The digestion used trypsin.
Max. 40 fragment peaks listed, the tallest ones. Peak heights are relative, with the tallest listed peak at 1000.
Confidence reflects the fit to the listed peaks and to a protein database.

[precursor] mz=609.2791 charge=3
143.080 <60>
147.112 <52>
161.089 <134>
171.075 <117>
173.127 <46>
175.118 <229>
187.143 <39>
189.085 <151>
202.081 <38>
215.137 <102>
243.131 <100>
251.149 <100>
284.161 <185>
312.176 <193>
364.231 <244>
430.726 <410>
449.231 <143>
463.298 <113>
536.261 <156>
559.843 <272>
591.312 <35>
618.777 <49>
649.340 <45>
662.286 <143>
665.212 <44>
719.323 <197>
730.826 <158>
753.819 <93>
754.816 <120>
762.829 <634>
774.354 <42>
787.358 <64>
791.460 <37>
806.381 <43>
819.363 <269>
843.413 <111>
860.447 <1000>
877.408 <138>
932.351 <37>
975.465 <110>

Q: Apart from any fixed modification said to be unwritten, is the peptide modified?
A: Yes. Present: oxidation on M8.

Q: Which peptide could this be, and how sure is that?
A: STLSNSNM(ox)DPNLSHHR (prob. 99%)

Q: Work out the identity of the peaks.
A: a2 (161.089), b2-H2O (171.075), y1 (175.118), int(TL-CO) (187.143), b2 (189.085), int(SN) (202.081), int(TL) (215.137), b3-H2O (284.161), y2 (312.176), y7++ (430.726), y3 (449.231), y4 (536.261), y10++ (618.777), y5 (649.340), y11++ (662.286), y12++ (719.323), y13-CH4SO++ (730.826), y13-H2O++ (753.819), y13++ (762.829), b8-CH4SO (787.358), y14++ (819.363), y7-NH3 (843.413), y7 (860.447), y8 (975.465)

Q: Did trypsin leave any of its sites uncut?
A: None present.